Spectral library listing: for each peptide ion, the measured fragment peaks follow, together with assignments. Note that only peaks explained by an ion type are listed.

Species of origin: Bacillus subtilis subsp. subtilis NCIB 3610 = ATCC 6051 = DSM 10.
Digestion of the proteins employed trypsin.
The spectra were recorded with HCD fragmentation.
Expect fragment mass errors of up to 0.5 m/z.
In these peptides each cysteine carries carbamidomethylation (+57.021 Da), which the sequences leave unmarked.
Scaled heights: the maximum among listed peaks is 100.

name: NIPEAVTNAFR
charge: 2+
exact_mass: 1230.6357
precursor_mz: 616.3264
mz_values: [228.06,322.19,393.15,502.87,608.16,609.14,707.27,778.28,779.29,889.36,907.41,908.36,987.39,988.55,1004.49,1005.59]
intensity_values: [14,2,2,94,26,6,17,49,12,2,25,6,3,1,100,31]
ion: ["b2+","y2+","y3+","y9++","y5+","y5+ iso1","y6+","y7+","y7+ iso1","y8-H2O+","y8+","y8+ iso1","y9-NH3+","y9-NH3+ iso1","y9+","y9+ iso1"]
Confidence in the match: confident, 99%